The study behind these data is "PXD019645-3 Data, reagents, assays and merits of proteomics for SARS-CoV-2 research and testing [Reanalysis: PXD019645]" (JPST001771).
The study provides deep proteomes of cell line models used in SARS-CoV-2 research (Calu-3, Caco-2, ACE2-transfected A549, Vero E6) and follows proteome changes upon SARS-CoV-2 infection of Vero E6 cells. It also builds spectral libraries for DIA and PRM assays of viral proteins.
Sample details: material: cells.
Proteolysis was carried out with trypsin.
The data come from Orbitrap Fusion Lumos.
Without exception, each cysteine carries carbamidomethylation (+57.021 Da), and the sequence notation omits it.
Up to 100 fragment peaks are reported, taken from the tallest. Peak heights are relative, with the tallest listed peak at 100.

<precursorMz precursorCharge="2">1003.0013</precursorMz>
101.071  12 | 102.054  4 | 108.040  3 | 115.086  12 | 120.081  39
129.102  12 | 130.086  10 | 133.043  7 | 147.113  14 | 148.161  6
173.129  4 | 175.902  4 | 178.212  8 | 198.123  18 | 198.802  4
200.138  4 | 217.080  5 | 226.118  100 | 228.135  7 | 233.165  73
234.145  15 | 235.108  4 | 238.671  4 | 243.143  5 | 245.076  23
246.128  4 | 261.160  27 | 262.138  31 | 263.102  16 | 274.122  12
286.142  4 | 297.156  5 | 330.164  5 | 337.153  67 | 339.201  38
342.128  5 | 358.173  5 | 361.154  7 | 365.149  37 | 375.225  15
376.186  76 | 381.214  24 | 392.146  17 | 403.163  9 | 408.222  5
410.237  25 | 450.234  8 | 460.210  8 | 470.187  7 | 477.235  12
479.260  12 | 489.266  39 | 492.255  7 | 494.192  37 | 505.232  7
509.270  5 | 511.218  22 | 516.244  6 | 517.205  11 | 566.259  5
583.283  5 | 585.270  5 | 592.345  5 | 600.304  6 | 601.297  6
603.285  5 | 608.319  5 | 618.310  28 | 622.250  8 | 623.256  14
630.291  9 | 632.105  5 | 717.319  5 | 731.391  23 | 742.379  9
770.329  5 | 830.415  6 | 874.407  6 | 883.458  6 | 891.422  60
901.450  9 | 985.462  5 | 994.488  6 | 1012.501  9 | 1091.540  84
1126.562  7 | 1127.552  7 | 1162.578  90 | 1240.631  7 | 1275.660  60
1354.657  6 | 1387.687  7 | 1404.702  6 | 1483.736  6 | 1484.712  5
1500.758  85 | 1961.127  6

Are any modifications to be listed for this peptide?
No, none.

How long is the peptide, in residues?
The peptide has 17 residues.

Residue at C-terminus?
Lysine (K)

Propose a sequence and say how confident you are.
LFDEPQLASLCLENIDK
Certainty: 0.99

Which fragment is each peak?
226.118 -> int(PQ); 1162.578 -> y10; 1500.758 -> y13; 1091.540 -> y9; 376.186 -> b3; 233.165 -> a2; 891.422 -> y7; 1275.660 -> y11; 489.266 -> y4; 120.081 -> imm. F; 339.201 -> int(PQL); 262.138 -> y2; 618.310 -> y5; 261.160 -> b2; 410.237 -> int(PQLA); 245.076 -> int(DE); 731.391 -> y6; 198.123 -> int(PQ-CO); 392.146 -> int(FDE); 263.102 -> int(FD); 375.225 -> y3; 147.113 -> y1; 274.122 -> int(LC); 129.102 -> y1-H2O; 477.235 -> a4; 101.071 -> imm. Q; 517.205 -> int(CLEN); 130.086 -> y1-NH3; 403.163 -> int(CLE); 742.379 -> y13-NH3²⁺; 505.232 -> b4; 361.154 -> int(SLC); 1387.687 -> b12; 470.187 -> int(DEPQ); 133.043 -> imm. C(cam); 228.135 -> int(NI); 994.488 -> p-NH3²⁺; 600.304 -> y5-H2O; 1483.736 -> y13-NH3; 342.128 -> int(DEP); 358.173 -> b3-H2O; 217.080 -> int(DE-CO); 200.138 -> int(NI-CO); 235.108 -> int(FD-CO); 102.054 -> imm. E; 246.128 -> int(LC-CO)

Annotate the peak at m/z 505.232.
m/z 505.232 is labelled b4, which refers to the first 4 residues (LFDE), charge 1+.

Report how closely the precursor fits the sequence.
Referenced to the computed m/z of 1003.0010, the error is +0.3 ppm.

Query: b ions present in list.
b2, b3, b4 and b12.

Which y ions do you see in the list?
y1, y2, y3, y4, y5, y6, y7, y9, y10, y11 and y13.